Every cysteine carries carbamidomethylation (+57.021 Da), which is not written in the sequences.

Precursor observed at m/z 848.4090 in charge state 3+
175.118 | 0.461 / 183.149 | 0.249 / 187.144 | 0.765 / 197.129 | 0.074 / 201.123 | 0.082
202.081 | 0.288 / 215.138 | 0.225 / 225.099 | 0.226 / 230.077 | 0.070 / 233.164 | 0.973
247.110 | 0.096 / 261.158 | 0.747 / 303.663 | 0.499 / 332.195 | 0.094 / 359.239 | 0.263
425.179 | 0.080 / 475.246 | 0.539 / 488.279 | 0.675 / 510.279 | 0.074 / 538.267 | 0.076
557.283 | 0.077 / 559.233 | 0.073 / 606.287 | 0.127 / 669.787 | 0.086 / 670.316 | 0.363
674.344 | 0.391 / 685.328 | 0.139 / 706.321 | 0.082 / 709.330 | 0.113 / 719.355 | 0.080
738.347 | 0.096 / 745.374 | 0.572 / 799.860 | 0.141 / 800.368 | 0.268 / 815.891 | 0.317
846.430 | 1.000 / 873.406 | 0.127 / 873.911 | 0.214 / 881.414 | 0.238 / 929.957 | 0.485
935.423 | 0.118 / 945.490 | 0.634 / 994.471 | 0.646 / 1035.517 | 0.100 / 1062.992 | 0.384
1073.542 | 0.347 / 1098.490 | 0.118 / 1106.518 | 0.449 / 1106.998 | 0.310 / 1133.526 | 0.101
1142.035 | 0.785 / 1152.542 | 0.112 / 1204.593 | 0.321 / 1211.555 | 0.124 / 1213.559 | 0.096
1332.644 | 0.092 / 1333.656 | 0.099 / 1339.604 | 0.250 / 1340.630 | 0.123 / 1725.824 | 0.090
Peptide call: FLASHELDYIQMQVTAADEALR with a sodium ion in place of a proton (+21.982 Da) (unlocalised)
Estimated confidence: 0.90
Other candidates: -
From protein: Glucose-6-phosphate isomerase (pgi, Q9X670)
Position in protein: 15-36
Ion assignments: {"846.430": "y8", "233.164": "a2", "1142.035": "y20(2+)", "261.158": "b2", "488.279": "y4", "994.471": "y17(2+)", "945.490": "y9", "745.374": "y7", "929.957": "y16(2+)", "175.118": "y1", "1106.518": "y19(2+)", "674.344": "y6", "1062.992": "y18(2+)", "670.316": "b11(2+)", "1073.542": "y10", "1204.593": "y11", "800.368": "b13(2+) M+1", "359.239": "y3", "1339.604": "b11", "225.099": "int(SH)", "873.911": "y15(2+) M+1", "799.860": "b13(2+)", "685.328": "b6", "606.287": "b10(2+)", "873.406": "y15(2+)", "1211.555": "b10", "935.423": "b8", "1098.490": "b9", "1133.526": "y20-NH3(2+)", "1333.656": "y12 M+1", "332.195": "b3", "1332.644": "y12", "201.123": "int(VT)", "425.179": "int(ASHE)", "538.267": "b5-H2O"}

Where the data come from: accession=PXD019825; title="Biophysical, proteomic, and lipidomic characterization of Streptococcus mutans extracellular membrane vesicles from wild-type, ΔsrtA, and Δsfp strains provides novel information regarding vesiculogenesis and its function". The sample was prepared from Streptococcus mutans serotype C. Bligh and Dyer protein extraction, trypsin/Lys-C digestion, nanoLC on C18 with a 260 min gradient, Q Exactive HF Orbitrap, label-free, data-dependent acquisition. Conditions of this sample: material: cytoplasmic membrane; medium: Terleckyj defined medium; genotype: wild type. Enzyme: trypsin. The spectra were recorded on Q Exactive HF.